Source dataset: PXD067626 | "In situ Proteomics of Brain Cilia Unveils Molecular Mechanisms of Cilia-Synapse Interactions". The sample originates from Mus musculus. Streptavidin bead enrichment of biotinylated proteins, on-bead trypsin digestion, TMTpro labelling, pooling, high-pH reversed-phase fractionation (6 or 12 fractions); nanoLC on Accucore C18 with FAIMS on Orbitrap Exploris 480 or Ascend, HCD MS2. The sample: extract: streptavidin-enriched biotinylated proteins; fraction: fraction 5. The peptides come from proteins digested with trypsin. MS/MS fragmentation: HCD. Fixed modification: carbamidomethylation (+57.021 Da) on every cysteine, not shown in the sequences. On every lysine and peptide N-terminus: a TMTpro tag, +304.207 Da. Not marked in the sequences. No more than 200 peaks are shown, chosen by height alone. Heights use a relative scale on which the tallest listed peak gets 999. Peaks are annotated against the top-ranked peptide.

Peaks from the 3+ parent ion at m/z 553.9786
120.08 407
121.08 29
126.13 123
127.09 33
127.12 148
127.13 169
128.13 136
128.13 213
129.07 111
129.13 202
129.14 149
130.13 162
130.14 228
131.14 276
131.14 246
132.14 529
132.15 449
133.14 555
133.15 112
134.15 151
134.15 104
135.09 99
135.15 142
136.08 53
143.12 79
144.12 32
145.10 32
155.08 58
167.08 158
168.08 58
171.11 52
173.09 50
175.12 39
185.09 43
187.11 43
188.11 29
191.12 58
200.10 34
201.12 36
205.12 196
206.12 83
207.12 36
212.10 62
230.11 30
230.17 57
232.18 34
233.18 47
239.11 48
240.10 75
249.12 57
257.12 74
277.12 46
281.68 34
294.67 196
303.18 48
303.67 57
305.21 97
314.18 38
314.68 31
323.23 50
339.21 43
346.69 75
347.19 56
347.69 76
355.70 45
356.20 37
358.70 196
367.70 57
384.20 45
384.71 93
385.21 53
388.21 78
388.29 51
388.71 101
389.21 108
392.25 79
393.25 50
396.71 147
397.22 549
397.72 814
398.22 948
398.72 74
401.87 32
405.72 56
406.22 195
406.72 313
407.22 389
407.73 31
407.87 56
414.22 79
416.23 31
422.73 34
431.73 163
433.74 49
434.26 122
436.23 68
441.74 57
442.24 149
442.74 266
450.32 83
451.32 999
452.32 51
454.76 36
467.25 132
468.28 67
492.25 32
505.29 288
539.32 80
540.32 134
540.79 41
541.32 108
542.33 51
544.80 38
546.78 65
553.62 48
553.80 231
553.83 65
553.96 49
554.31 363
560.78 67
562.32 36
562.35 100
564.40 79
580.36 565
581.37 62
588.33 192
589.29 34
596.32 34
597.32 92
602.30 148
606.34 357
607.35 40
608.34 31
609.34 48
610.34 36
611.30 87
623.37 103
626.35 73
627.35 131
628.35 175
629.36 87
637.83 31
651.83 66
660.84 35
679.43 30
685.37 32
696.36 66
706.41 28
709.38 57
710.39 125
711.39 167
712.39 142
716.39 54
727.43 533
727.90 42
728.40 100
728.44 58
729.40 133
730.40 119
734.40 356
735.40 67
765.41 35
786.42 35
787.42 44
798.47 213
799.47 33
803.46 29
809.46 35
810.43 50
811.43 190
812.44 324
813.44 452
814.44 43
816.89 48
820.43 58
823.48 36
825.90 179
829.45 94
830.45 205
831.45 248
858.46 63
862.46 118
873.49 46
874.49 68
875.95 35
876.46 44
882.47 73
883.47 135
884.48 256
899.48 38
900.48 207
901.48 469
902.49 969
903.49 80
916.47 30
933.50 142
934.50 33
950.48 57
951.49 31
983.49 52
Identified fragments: y1 at 451.32, y2 at 580.36, reporter at 133.14, y3 at 727.43, reporter at 132.14, reporter at 132.15, F immonium at 120.08, b3 at 606.34, b4 at 734.40, b2 at 505.29, reporter at 131.14, reporter at 131.14, reporter at 130.14, reporter at 128.13, y4 at 798.47, reporter at 129.13, b3-H2O at 588.33, reporter at 127.13, reporter at 130.13, reporter at 134.15, reporter at 129.14, reporter at 127.12, reporter at 135.15, b6 at 933.50, reporter at 128.13, reporter at 126.13, b1 at 434.26, b5 at 862.46, reporter at 133.15, reporter at 134.15, y2-H2O at 562.35, tag ion at 305.21, b4 iso1 at 735.40, y2 iso1 at 581.37, y3 iso1 at 728.44, b4-H2O at 716.39, y1 iso1 at 452.32, b3 iso1 at 607.35, y5-H2O++ at 454.76, y2-H2O++ at 281.68, y4 iso1 at 799.47, b6 iso1 at 934.50, b6-NH3 at 916.47, F immonium iso1 at 121.08, a4 at 706.41
Candidate peptides: {"EATQQAFEK": "99%"}
Mods: only the fixed ones
Formula: C61[13C]14H120N14[15N]4O23
Monoisotopic mass: 1658.9125 Da
Error: +0.9 ppm
Matched intensity: 35%
Species: Mus musculus
Precursor neutral mass: 1658.914 Da
Residues whose order the peaks leave open: none
Another precursor seems to contribute: YHSQYHTVAGSDIK, charge 4, m/z 554.30; its peaks: y2 at 564.40, y3 at 679.43, b4 at 820.43, y5 at 823.48, b5 at 983.49